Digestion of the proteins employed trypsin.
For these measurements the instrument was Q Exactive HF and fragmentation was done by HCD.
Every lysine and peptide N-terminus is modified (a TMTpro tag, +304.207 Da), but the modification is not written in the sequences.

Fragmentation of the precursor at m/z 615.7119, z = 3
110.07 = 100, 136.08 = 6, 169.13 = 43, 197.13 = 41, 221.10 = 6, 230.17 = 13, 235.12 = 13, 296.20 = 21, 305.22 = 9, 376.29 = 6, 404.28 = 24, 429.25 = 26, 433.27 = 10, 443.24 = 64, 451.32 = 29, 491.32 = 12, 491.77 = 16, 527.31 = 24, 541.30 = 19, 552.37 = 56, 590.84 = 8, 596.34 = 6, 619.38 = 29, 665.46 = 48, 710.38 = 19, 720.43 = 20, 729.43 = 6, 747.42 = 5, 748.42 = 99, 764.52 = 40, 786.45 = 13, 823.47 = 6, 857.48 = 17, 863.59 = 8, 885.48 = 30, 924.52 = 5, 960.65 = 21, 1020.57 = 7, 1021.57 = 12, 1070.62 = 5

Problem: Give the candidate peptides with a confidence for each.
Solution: {"VSQEHPVVLTK": 0.99}

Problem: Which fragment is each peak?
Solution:
imm(H): 110.07
PV-CO internal: 169.13
PV internal: 197.13
HP internal: 235.12
PVV internal: 296.20
tag ion: 305.22
a1: 376.29
b1: 404.28
b5^2: 443.24
y1: 451.32
b2: 491.32
b6^2: 491.77
b7^2: 541.30
y2: 552.37
b8^2: 590.84
b3: 619.38
y3: 665.46
a4: 720.43
b4: 748.42
y4: 764.52
a5: 857.48
y5: 863.59
b5: 885.48
y6: 960.65
Probable second peptide in the scan: QYNIPHGPIVGSTR (3+, m/z 615.01): b2 596.34, b3 710.38, y7 729.43, y8 786.45, b4 823.47, y10 1020.57